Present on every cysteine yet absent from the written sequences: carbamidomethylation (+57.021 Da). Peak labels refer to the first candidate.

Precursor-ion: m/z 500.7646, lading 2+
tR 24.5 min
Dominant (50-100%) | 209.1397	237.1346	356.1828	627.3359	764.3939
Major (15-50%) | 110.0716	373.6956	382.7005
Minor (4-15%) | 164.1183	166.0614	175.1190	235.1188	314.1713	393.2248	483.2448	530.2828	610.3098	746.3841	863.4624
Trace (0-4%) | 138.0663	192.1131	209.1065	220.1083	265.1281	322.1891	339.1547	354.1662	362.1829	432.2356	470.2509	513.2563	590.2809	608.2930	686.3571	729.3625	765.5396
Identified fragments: {"y1 +R": 175.1190, "y2 +F": 322.1891, "y3 +A": 393.2248, "y4 +H": 530.2828, "y5 +P": 627.3359, "y5 2+": 314.1713, "y6 +H": 764.3939, "y6 2+": 382.7005, "y7 +V": 863.4624, "y7 2+": 432.2356, "b2 +HV": 237.1346, "y4-NH3": 513.2563, "y5-NH3": 610.3098, "b3-H2O": 356.1828, "a2": 209.1397, "int(HP)": 235.1188, "Imm-H": 110.0716}
Putative peptide: HVHPHAFR, near certain
PTMs: none
Formula: C46H65N17O9
Calculated mass: 999.5151 Da
Precursor mass error: -0.5 ppm
Share of listed intensity explained: 88%
Bonds covered: 7 of 7
Protein match: Reticulon-4 receptor (RTN4R, Q9BZR6)
Precursor neutral mass: 999.515 Da

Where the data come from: The analysed material came from Homo sapiens. Acquired with HCD fragmentation.